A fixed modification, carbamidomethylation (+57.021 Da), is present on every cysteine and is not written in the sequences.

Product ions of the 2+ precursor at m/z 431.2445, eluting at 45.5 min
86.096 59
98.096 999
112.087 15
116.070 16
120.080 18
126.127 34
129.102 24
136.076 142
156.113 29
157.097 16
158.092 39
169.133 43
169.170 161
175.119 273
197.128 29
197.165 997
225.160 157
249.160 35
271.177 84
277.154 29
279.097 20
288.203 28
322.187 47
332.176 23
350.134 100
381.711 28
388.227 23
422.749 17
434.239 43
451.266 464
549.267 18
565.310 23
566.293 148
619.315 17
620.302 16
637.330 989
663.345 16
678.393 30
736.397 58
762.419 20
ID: (+26)-VVADYLR
Posterior probability: 85%
Competing matches: none found
Modifications: an acetaldehyde adduct on the N-terminus; Precursor mass error: -1.3 ppm; Share of listed intensity explained: 89%; Precursor neutral mass: 860.474 Da; Order not shown by the fragments: none
Fragment assignments:
86.10: imm L/I
98.10: a1
112.09: imm R-NH3
136.08: imm Y
158.09: y1-NH3
175.12: y1
197.17: a2
225.16: b2
249.16: int YL-CO
271.18: y2-NH3
277.15: int YL
279.10: int DY
288.20: y2
350.13: int ADY
434.24: y3-NH3
451.27: y3
549.27: y4-NH3
566.29: y4
619.32: y5-H2O
620.30: y5-NH3
637.33: y5
736.40: y6

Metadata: Species sampled: Prevotella intermedia ATCC 25611 = DSM 20706. The sample: strain: ATCC 25611; medium: brain-heart infusion and tryptic soy broth with hemin, vitamin K and cysteine; time: 24 h growth. Protease: trypsin. The measurements were made on Orbitrap Fusion Lumos.